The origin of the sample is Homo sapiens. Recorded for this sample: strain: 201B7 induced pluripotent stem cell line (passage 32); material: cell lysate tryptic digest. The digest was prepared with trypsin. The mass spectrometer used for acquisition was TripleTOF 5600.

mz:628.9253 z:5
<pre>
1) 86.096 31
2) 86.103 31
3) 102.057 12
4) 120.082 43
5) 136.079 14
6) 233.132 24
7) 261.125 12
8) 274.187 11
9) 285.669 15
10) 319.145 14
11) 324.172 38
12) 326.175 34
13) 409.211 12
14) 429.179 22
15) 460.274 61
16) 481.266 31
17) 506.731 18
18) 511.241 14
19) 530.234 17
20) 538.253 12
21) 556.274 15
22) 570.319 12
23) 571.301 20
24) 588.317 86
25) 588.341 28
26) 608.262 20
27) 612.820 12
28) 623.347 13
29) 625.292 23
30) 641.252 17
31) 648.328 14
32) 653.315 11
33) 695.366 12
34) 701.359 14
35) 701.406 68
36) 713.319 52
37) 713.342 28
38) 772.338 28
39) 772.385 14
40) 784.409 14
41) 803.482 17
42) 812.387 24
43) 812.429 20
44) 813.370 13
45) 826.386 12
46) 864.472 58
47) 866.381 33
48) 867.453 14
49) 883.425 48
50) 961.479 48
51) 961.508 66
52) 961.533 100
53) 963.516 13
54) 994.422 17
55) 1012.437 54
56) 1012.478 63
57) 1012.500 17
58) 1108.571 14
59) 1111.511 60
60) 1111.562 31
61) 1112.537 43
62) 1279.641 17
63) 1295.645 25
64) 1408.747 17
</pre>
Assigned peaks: y7 = 961.533; y4 = 588.317; y5 = 701.406; b9 = 1012.478; y3 = 460.274; y6 = 864.472; b6 = 713.319; b8 = 883.425; imm. F = 120.082; b3 = 324.172; imm. L/I = 86.096; y7 2+ = 481.266; b10 = 1111.562; b12 = 1295.645; b7 = 812.387; int. PVEQGN = 625.292; y4-NH3 = 571.301; b9 2+ = 506.731; y10 = 1279.641; b13 = 1408.747; b10 2+ = 556.274; b12 2+ = 648.328; b16 2+ = 867.453; int. PY = 261.125; b11 2+ = 612.820; y2 = 274.187
Shortlist:
- SVHPYEVAEVIALPVEQGNFPYLQWVR (prob. 99%)
Modifications: none
Calculated mass: 3139.6131 Da
Precursor error: -7.3 ppm
Bond coverage: 17 of 26
Order not shown by the fragments: S1-H3, P4-E6, P14-E16, G18-F20, V26-R27